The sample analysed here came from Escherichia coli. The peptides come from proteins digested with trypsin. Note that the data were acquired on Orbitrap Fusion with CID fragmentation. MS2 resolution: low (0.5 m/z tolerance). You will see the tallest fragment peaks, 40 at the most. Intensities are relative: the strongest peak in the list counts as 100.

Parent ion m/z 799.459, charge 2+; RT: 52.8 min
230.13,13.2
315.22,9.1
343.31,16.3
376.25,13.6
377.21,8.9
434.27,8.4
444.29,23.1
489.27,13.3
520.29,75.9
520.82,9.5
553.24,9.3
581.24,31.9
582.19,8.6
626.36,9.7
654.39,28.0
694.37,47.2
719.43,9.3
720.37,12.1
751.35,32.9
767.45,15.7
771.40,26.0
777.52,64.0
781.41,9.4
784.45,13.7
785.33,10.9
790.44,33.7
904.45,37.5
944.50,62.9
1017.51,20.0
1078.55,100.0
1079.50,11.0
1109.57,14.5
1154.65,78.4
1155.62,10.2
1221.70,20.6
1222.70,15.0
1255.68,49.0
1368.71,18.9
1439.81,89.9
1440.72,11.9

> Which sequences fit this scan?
{"[TMT6plex]-FGFITPADGSK[TMT6plex]": "almost certain, 99%"}

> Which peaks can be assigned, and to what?
376.25 (y1), 520.29 (y3), 904.45 (y7), 1017.51 (y8), 1221.70 (y10), 377.21 (b1), 434.27 (b2), 581.24 (b3), 694.37 (b4), 1078.55 (b8), 553.24 (a3), 767.45 (a5), 790.44 (parent-H2O++), 582.19 (b3 isotope), 1079.50 (b8 isotope), 1222.70 (y10 isotope)

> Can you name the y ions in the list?
y1, y3, y7, y8 and y10.